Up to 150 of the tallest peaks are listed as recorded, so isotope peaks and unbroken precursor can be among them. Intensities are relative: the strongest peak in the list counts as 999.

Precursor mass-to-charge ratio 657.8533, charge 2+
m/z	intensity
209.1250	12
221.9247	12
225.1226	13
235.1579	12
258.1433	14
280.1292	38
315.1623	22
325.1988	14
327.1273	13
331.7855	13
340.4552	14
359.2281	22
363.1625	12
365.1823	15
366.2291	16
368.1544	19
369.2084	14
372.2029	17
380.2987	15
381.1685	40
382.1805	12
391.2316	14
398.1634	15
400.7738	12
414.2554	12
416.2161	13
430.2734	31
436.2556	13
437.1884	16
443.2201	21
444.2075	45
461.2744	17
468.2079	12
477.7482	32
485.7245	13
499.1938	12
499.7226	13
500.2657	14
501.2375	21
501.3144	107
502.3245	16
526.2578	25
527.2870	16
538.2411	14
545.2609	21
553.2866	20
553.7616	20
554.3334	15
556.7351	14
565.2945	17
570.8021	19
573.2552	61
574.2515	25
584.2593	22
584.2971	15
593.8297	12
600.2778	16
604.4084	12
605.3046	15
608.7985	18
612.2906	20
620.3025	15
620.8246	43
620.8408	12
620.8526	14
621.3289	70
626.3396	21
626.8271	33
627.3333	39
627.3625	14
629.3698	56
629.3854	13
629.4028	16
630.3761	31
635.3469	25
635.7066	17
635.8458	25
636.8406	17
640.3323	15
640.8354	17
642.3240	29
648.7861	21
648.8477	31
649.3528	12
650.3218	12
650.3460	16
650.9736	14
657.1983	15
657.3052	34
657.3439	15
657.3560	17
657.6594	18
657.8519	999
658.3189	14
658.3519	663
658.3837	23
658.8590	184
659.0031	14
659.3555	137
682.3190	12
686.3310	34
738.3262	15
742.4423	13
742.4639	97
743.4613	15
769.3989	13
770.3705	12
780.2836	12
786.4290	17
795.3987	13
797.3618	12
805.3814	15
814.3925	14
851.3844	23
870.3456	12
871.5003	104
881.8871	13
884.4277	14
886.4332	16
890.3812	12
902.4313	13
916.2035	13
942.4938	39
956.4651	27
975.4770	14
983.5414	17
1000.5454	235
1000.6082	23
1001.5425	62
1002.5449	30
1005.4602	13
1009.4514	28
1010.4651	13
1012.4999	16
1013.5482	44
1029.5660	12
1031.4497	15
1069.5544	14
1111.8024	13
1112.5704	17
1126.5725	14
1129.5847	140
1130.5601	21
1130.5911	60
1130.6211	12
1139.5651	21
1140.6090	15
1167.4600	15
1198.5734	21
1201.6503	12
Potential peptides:
1. [Carbamidomethyl]-KEEELQAALAR | likely, 70%
2. K[Carbamidomethyl]EEELQAALAR | long shot, 20%
The fragments leave the site open.
Precursor neutral mass: 1313.692 Da
Peaks accounted for (first sequence):
precursor++: 657.8519
precursor++ isotope: 658.3519
y9+: 1000.5454
precursor++ 2nd isotope: 658.8590
y10+: 1129.5847
precursor++ 3rd isotope: 659.3555
y5+: 501.3144
y8+: 871.5003
y7+: 742.4639
y9+ isotope: 1001.5425
b4+: 573.2552
y10+ isotope: 1130.5911
y6+: 629.3698
b3+: 444.2075
b5+: 686.3310
y4+: 430.2734
y6+ isotope: 630.3761
precursor-H2O++: 648.8477
y9+ 2nd isotope: 1002.5449
b8+: 956.4651
b2+: 315.1623
b7++: 443.2201
b10++: 570.8021
y10++: 565.2945
y10-NH3+: 1112.5704
b10+: 1140.6090
y7+ isotope: 743.4613
b6+: 814.3925
b9+: 1069.5544
a3+: 416.2161
y8++: 436.2556
precursor-H2O++ isotope: 649.3528
b6-NH3+: 797.3618

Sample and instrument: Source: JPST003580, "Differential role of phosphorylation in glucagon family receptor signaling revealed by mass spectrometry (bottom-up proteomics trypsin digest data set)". This one is from Homo sapiens. The sample: strain: FreeStyle 293-F; material: cells; treatment: glucagon (1-29); dose: 1 µM; time: 10 min. Digest: trypsin.